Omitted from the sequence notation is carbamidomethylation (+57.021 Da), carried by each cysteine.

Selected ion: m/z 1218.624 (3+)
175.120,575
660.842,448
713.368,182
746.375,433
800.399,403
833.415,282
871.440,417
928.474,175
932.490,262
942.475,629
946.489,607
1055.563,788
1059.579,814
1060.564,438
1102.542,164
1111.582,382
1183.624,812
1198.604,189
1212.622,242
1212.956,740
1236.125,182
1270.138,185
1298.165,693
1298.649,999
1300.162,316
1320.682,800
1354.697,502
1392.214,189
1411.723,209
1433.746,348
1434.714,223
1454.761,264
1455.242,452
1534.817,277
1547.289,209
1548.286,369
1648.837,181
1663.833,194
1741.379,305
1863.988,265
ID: KTETTGGASIIGGSGN(deam)STAVSLETLHQLAASYFIDR (confidence 99%)
PTMs: deamidation on N16 | Calculated monoisotopic mass: 3652.8220 Da | Share of listed intensity explained: 78% | Stretches of unproven order: K1-T5, G6-A8, G12-N16, S17-V20, S21-L22, Y32-D35
Peak identities:
- 175.12: y1
- 713.37: y5
- 800.40: y6
- 871.44: y7
- 942.48: y8
- 1055.56: y9
- 1183.62: y10
- 1320.68: y11
- 660.84: y11 2+
- 1433.75: y12
- 1534.82: y13
- 1663.83: y14
- 1863.99: y16
- 932.49: y16 2+
- 1111.58: y20 2+
- 1298.17: y25 2+
- 1354.70: y26 2+
- 1454.76: y28 2+
- 1547.29: y31 2+
- 746.38: b8
- 833.42: b9
- 946.49: b10
- 1059.58: b11
- 1236.13: b26 2+
- 1300.16: b27 2+
- 1392.21: b29 2+
- 928.47: b10-H2O
- 1102.54: b24-NH3 2+
- 1212.62: p-H2O 3+
- 1212.96: p-NH3 3+

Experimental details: The sample was taken from Homo sapiens. Proteolytic enzyme: trypsin. Which fragmentation method? HCD.